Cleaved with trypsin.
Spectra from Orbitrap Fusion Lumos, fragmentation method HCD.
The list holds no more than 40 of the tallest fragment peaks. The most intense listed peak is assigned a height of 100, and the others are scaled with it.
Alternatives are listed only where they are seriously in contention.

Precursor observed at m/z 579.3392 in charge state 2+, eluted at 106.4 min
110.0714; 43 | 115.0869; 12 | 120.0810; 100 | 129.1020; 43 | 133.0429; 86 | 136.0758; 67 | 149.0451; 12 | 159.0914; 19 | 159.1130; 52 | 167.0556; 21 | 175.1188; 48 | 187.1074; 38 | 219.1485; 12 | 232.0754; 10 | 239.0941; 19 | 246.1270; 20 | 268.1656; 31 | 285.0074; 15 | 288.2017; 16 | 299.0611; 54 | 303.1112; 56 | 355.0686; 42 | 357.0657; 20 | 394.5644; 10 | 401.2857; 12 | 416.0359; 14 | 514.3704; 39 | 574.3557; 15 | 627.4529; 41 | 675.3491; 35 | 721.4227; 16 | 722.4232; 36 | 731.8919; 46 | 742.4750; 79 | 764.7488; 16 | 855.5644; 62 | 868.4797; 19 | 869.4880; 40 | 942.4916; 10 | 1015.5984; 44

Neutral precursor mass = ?
By the relation M = (m/z − 1.00728) × 2, M is 1156.664 Da.

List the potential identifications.
1) AAC(cam)LDILILR, probability 99%

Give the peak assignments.
133.0429,immonium C(cam)
742.4750,y6
855.5644,y7
303.1112,b3
175.1188,y1
1015.5984,y8
627.4529,y5
514.3704,y4
288.2017,y2
401.2857,y3
115.0869,a2

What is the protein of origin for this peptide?
Retinoic acid receptor beta (Rarb, P22605), residues 290 to 299; the same sequence is also encoded elsewhere (other genes: 1).

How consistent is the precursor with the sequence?
The error is 0.0 ppm relative to the theoretical m/z of 579.3392.

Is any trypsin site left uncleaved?
It has none.

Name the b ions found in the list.
b3.